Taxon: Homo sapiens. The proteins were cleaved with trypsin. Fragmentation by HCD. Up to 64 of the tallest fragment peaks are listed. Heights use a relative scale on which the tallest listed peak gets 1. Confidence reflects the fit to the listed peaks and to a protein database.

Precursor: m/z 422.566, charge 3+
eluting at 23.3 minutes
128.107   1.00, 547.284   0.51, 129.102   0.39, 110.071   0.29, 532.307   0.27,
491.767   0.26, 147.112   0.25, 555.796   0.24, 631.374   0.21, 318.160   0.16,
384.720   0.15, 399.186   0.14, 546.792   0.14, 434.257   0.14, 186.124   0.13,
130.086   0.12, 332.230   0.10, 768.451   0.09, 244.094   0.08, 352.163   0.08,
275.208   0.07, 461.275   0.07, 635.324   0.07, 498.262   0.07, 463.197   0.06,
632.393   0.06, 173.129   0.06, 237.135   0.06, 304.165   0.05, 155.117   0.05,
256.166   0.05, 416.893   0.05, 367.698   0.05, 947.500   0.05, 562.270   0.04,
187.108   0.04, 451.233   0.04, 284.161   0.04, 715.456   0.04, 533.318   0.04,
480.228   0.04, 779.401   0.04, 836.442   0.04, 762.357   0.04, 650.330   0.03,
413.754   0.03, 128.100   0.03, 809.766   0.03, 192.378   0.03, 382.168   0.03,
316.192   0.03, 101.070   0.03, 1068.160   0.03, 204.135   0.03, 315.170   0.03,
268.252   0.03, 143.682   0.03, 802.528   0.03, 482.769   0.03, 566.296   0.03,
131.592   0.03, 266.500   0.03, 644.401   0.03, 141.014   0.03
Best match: [Acetyl]-LQDVHVAEGKK [0.99]
Mods: acetylation on the N-terminus | Intensity explained: 83% | Backbone bonds with an ion: 10 of 10 | Protein: Myosin light chain kinase, smooth muscle (MYLK, Q15746) | Residues whose order the peaks leave open: none
Peak assignments:
* 101.070 = Q immonium
* 110.071 = H immonium
* 128.107 = a1
* 129.102 = y1-H2O
* 130.086 = y1-NH3
* 147.112 = y1
* 186.124 = internal GK
* 237.135 = internal VH
* 244.094 = internal QD
* 256.166 = a2
* 275.208 = y2
* 284.161 = b2
* 316.192 = y6^2
* 318.160 = b5^2
* 332.230 = y3
* 352.163 = internal DVH
* 367.698 = b6^2
* 382.168 = b3-NH3
* 384.720 = y7^2
* 399.186 = b3
* 416.893 = precursor-NH3^3
* 434.257 = y8^2
* 451.233 = internal DVHV
* 461.275 = y4
* 482.769 = y9-H2O^2
* 491.767 = y9^2
* 498.262 = b4
* 532.307 = y5
* 546.792 = y10-H2O^2
* 547.284 = y10-NH3^2
* 555.796 = y10^2
* 631.374 = y6
* 635.324 = b5
* 768.451 = y7